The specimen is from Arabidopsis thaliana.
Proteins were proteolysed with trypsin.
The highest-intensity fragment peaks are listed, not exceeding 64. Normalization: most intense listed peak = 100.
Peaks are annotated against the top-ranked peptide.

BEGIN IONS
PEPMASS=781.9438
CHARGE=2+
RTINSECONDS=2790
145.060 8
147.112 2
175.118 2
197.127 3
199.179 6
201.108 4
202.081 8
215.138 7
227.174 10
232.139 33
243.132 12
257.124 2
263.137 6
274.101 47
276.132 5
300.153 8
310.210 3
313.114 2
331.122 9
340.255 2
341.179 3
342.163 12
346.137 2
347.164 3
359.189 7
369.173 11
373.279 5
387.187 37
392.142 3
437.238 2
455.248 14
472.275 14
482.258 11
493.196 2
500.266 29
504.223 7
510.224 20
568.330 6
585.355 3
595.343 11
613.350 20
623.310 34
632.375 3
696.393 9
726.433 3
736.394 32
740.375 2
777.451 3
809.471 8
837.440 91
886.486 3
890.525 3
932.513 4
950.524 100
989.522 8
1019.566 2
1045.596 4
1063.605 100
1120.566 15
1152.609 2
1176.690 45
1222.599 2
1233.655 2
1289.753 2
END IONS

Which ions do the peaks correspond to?
950.524: y8, 1063.605: y9, 837.440: y7, 274.101: b3, 1176.690: y10, 387.187: b4, 623.310: y5, 232.139: y2, 736.394: y6, 500.266: b5, 510.224: y4, 613.350: b6, 472.275: a5, 243.132: int(EL), 369.173: b4-H2O, 482.258: b5-H2O, 595.343: b6-H2O, 227.174: int(LL), 145.060: b2, 809.471: b8-H2O, 300.153: int(GEL), 359.189: a4, 215.138: int(LT), 199.179: int(LL-CO), 1045.596: y9-H2O, 932.513: y8-H2O, 726.433: b7, 585.355: a6, 347.164: y3, 197.127: int(LT-H2O), 493.196: y4-NH3, 175.118: y1, 340.255: int(LLL)

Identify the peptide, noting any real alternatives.
SGELLLLTLIYDGR - confident, 99%

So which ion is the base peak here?
That peak, m/z 950.524, is y8: the last 8 residues (LTLIYDGR), charge 1+.

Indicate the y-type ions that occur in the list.
y1, y2, y3, y4, y5, y6, y7, y8, y9 and y10.

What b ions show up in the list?
b2, b3, b4, b5, b6 and b7.

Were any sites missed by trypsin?
None present.